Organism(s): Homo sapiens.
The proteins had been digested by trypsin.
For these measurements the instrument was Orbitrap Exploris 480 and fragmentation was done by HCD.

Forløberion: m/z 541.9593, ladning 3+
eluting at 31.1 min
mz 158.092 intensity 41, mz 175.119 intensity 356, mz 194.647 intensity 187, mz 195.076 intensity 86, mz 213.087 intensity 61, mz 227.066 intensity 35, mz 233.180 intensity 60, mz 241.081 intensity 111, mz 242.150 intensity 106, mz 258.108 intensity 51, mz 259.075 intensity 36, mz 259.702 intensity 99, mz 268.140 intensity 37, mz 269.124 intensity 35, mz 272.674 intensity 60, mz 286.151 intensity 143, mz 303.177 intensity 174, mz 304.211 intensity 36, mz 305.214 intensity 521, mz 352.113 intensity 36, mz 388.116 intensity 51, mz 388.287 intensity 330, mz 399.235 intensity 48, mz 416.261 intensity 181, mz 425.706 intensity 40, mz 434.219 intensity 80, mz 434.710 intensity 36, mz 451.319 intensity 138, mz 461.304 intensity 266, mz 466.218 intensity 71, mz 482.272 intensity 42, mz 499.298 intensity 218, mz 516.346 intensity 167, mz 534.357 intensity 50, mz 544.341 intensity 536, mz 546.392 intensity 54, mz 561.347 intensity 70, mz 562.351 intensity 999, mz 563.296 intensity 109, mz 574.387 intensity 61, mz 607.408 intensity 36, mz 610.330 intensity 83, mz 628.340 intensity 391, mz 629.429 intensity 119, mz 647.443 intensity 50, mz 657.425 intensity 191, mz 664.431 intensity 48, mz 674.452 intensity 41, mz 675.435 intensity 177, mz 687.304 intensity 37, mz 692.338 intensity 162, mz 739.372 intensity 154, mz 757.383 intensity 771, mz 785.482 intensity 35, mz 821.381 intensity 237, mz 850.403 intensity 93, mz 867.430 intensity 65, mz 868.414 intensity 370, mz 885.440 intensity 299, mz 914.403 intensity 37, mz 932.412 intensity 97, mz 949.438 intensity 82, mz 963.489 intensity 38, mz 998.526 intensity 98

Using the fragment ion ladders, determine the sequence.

For precursor m/z 541.9593 and charge 3+: neutral mass 1622.856 Da.

Starting from water plus a proton (19.018), the y series reads from the C-terminus:
y1 175.119: +156.101 = R
y2 303.177: +128.058 = Q
y3 416.261: +113.084 = L/I
y4 563.296: +147.035 = M(+15.99)
y5 692.338: +129.042 = E
y6 821.381: +129.043 = E
y7 949.438: +128.057 = Q
The last y ion falls 674.43 short of MH+, which corresponds to residues left unassigned

Take a proton (1.007) as the start and read the b series from the N-terminus:
b2 562.351: +561.344 = possibly E + K(+304.21)
b3 675.435: +113.084 = L/I

Reading, N- to C-terminus: [561.344]LQEEM[Oxidation]LQR (unresolved stretches are given as masses). L stands for leucine or isoleucine, which have the same mass.

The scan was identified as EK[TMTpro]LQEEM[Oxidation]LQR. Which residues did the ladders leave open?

561.344 Da is EK[TMTpro], whose residues add up to 561.345.
Calculated mass 1622.862 Da; observed 1622.856 Da.

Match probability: 99%
Peak annotations: y1-17 at 158.092; y1 at 175.119; b2-18^2+ at 272.674; y2-17 at 286.151; y2 at 303.177; intact tag at 305.214; y3-17 at 399.235; y3 at 416.261; y7-18^2+ at 466.218; y4-64 at 499.298; a2 at 534.357; b2-18 at 544.341; b2 at 562.351; y4 at 563.296; y5-64 at 628.340; a3 at 647.443; b3-18 at 657.425; K[TMTpro]LQ internal at 674.452; b3 at 675.435; y5 at 692.338; y6-64 at 757.383; b4-18 at 785.482; y6 at 821.381; y7-64 at 885.440; y7-17 at 932.412; y7 at 949.438; y8-64 at 998.526